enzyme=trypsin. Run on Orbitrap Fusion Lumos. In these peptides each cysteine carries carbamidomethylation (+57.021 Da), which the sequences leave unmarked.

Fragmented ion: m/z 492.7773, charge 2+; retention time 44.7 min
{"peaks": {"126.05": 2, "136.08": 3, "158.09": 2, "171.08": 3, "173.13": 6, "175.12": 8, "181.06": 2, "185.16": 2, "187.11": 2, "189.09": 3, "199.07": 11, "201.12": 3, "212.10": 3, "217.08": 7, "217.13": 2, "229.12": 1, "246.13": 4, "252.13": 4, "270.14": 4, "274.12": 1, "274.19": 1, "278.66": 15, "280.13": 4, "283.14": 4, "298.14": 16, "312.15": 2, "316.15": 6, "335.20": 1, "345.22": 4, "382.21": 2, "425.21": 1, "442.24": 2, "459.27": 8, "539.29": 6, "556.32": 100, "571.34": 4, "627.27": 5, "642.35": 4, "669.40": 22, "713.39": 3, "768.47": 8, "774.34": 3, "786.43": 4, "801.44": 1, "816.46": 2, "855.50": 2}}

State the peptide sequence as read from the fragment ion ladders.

Precursor m/z 492.7773 at 2+ works out to 983.540 Da neutral mass.

y ladder (C-terminus first), start = water + proton (19.018):
y1 175.12: +156.10 = R
y2 274.19: +99.07 = V
y3 345.22: +71.03 = A
y4 459.27: +114.05 = N
y5 556.32: +97.05 = P
y6 669.40: +113.08 = L/I
y7 768.47: +99.07 = V
y8 855.50: +87.03 = S
Remaining mass between the last y ion and MH+: 129.05 = E

b ladder, read from the N-terminal end, beginning with a proton (1.007):
b2 217.08: +216.07 = a gap (could be D + T, or E + S, in either order)
b3 316.15: +99.07 = V

The peptide that matches is ESVLPNAVR, with a calculated mass of 983.540 Da. The mass differences alone cannot distinguish L from I.

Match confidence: 99%
Labelled peaks:
* 556.32 = y5+
* 669.40 = y6+
* 298.14 = b3-H2O+
* 278.66 = y5++
* 199.07 = b2-H2O+
* 768.47 = y7+
* 459.27 = y4+
* 175.12 = y1+
* 217.08 = b2+
* 316.15 = b3+
* 539.29 = y5-NH3+
* 283.14 = int. PNA
* 345.22 = y3+
* 189.09 = a2+
* 212.10 = int. PN
* 855.50 = y8+
* 442.24 = y4-NH3+
* 187.11 = int. SV
* 382.21 = int. PNAV
* 158.09 = y1-NH3+
* 335.20 = y6++
* 274.19 = y2+